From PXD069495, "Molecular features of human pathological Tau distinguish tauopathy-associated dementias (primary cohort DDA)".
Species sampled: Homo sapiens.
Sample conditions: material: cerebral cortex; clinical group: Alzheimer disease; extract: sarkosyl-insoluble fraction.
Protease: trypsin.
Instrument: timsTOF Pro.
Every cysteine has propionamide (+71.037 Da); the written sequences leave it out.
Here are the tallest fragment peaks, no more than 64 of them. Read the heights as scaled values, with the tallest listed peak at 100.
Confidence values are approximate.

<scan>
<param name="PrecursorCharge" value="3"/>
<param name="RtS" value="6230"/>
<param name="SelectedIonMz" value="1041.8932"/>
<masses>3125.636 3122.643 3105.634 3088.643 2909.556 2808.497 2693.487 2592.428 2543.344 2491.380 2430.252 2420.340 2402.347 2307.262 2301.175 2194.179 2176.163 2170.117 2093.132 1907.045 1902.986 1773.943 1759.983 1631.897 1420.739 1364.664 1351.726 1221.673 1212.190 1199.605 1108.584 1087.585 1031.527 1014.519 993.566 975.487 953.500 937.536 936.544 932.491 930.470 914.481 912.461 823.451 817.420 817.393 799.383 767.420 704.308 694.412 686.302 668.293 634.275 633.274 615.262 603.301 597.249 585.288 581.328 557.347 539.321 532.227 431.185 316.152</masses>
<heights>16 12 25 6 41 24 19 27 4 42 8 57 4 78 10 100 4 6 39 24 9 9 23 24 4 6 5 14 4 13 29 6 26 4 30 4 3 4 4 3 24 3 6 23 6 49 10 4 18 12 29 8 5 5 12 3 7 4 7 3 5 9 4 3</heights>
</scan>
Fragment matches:
ion	m/z
y5	581.328
y6 +L	694.412
y7 +E	823.451
y8 +I	936.544
y9 +G	993.566
y10 +D	1108.584
y11 +I	1221.673
y15	1631.897
y16 +K	1759.983
y17 +F	1907.045
y18 +W	2093.132
y19 +T	2194.179
y20 +I	2307.262
y21 +L	2420.340
y22 +A	2491.380
y23 +T	2592.428
y24 +T	2693.487
y25 +D	2808.497
y26 +T	2909.556
b3 +DVT	316.152
b4 +D	431.185
b5 +T	532.227
b6 +T	633.274
b7 +A	704.308
b8 +L	817.393
b9 +I	930.470
b10 +T	1031.527
b12 +WF	1364.664
b16	1773.943
b17 +E	1902.986
b21	2301.175
b22 +E	2430.252
b23 +L	2543.344
y19-H2O	2176.163
y21-H2O	2402.347
b6-H2O	615.262
b7-H2O	686.302
b8-H2O	799.383
b9-H2O	912.461
b11-H2O	1199.605
b20-H2O	2170.117
Candidates, best first:
* DVTDTTALITWFKPLAEIDGIELTYGIK (almost certain, 99%)
Modified residues: none
Elemental formula: C145H227N31O45
Explained intensity: 86%
Bond coverage: 20 of 27
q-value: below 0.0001
Species: Homo sapiens